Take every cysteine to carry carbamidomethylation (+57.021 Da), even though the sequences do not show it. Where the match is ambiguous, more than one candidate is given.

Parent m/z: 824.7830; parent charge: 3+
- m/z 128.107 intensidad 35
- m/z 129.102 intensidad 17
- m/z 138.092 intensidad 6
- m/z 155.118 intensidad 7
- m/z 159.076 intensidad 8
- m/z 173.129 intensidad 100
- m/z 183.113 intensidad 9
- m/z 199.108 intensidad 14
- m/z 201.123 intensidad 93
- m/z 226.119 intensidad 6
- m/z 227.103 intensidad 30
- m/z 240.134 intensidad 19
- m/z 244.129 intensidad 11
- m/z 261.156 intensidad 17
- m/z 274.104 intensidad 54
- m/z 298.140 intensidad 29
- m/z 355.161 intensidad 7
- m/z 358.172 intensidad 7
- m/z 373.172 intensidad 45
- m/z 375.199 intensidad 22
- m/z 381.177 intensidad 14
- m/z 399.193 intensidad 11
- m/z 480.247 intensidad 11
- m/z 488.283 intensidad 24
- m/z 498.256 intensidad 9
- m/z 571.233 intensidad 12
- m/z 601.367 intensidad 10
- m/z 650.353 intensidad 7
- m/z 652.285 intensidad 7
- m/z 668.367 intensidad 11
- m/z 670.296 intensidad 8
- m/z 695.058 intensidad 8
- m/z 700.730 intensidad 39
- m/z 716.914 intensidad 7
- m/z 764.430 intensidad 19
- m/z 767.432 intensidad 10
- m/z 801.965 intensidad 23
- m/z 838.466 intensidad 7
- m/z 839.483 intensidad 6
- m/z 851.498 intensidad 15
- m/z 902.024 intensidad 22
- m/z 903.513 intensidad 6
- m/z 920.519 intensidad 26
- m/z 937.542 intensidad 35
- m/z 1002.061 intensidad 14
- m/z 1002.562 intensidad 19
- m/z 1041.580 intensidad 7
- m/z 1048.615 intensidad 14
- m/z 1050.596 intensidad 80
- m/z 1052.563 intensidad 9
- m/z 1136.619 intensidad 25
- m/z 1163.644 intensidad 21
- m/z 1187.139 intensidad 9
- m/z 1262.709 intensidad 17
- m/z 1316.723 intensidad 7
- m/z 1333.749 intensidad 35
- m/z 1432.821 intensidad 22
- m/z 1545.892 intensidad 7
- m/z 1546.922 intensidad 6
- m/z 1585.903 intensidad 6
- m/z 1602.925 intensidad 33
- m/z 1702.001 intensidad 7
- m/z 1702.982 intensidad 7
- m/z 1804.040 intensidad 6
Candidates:
- VTGDPEATVGLVAVDKGVYILNNK (99%)
Mods: none; Elemental formula: C110H182N28O36; Mass error: +0.0 ppm; Cleavages seen: 20 of 23; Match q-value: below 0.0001; Source protein: Complement C3 (LOC127354389, A0A8C4HN87); Location: 572-595; Species: Dicentrarchus labrax; Measured neutral mass: 2471.327 Da; Residues the ladder does not order: G3-D4, G17-V18, N23-K24
Peak annotations:
| m/z | ion |
|---|---|
| 261.156 | y2 |
| 375.199 | y3 |
| 488.283 | y4 |
| 601.367 | y5 |
| 764.430 | y6 |
| 920.519 | y8 |
| 1048.615 | y9 |
| 1163.644 | y10 |
| 1262.709 | y11 |
| 1333.749 | y12 |
| 1432.821 | y13 |
| 716.914 | y13++ |
| 1545.892 | y14 |
| 1602.925 | y15 |
| 801.965 | y15++ |
| 1702.001 | y16 |
| 851.498 | y16++ |
| 902.024 | y17++ |
| 937.542 | y18++ |
| 1002.061 | y19++ |
| 1050.596 | y20++ |
| 1136.619 | y22++ |
| 1187.139 | y23++ |
| 201.123 | b2 |
| 373.172 | b4 |
| 129.102 | y1-H2O |
| 244.129 | y2-NH3 |
| 358.172 | y3-NH3 |
| 1316.723 | y12-NH3 |
| 1585.903 | y15-NH3 |
| 1041.580 | y20-H2O++ |
| 183.113 | b2-H2O |
| 240.134 | b3-H2O |
| 355.161 | b4-H2O |
| 173.129 | a2 |
| 159.076 | int. TG |
| 199.108 | int. PE-CO |
| 227.103 | int. PE |
| 274.104 | int. TGD |
| 298.140 | int. PEA |
| 498.256 | int. PEATV |
| 1002.562 | y19++ M+1 |

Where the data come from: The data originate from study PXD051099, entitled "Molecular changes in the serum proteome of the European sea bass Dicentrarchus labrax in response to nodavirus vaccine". The origin of the sample is Dicentrarchus labrax. Conditions of this sample: material: blood serum. Proteins were cut into peptides with trypsin. The spectra were recorded on Orbitrap Exploris 480.